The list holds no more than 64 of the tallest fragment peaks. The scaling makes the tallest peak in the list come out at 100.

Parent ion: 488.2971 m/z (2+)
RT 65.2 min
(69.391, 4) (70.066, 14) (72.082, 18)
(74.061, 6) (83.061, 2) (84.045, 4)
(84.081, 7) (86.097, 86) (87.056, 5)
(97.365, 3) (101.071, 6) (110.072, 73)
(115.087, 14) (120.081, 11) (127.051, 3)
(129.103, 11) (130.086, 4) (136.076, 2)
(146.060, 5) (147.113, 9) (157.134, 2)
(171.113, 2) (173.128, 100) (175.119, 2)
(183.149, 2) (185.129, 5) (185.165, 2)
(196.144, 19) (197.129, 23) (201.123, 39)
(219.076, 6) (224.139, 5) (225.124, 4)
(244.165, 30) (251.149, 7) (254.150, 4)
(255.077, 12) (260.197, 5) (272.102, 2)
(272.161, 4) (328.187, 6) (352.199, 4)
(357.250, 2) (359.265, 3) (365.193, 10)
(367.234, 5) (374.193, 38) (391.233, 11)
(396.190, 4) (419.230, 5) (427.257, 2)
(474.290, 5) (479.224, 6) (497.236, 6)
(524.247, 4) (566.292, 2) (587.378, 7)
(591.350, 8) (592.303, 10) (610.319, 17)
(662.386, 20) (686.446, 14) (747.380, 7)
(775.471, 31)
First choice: TVIASIFPK 99%
Elemental formula: C47H78N10O12
Precursor error: -0.4 ppm
Intensity explained: 54%
Cleavages seen: 6 of 8
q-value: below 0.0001
Organism: Paracoccus denitrificans
Measured neutral mass: 974.580 Da
Annotated peaks:
(69.391, 4)[none] (70.066, 14)[imm P] (72.082, 18)[imm V]
(74.061, 6)[a1] (83.061, 2)[none] (84.045, 4)[none]
(84.081, 7)[imm K-NH3] (86.097, 86)[imm L/I] (87.056, 5)[none]
(97.365, 3)[none] (101.071, 6)[none] (110.072, 73)[none]
(115.087, 14)[none] (120.081, 11)[imm F] (127.051, 3)[none]
(129.103, 11)[y1-H2O] (130.086, 4)[y1-NH3] (136.076, 2)[none]
(146.060, 5)[none] (147.113, 9)[y1] (157.134, 2)[int. IA-CO]
(171.113, 2)[none] (173.128, 100)[a2] (175.119, 2)[none]
(183.149, 2)[none] (185.129, 5)[int. IA] (185.165, 2)[none]
(196.144, 19)[none] (197.129, 23)[none] (201.123, 39)[b2]
(219.076, 6)[none] (224.139, 5)[none] (225.124, 4)[none]
(244.165, 30)[y2] (251.149, 7)[none] (254.150, 4)[int. IAS-H2O]
(255.077, 12)[none] (260.197, 5)[none] (272.102, 2)[none]
(272.161, 4)[int. IAS] (328.187, 6)[none] (352.199, 4)[none]
(357.250, 2)[none] (359.265, 3)[none] (365.193, 10)[none]
(367.234, 5)[b4-H2O] (374.193, 38)[none] (391.233, 11)[y3]
(396.190, 4)[none] (419.230, 5)[int. ASIF] (427.257, 2)[none]
(474.290, 5)[none] (479.224, 6)[none] (497.236, 6)[none]
(524.247, 4)[none] (566.292, 2)[none] (587.378, 7)[none]
(591.350, 8)[y5] (592.303, 10)[none] (610.319, 17)[none]
(662.386, 20)[y6] (686.446, 14)[none] (747.380, 7)[none]
(775.471, 31)[y7]

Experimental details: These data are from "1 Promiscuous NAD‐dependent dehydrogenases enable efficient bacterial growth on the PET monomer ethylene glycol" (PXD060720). The specimen is from Paracoccus denitrificans SD1. Sample details: material: cells. The proteins had been digested by trypsin. Mass spectrometer Orbitrap Exploris 480, fragmentation HCD.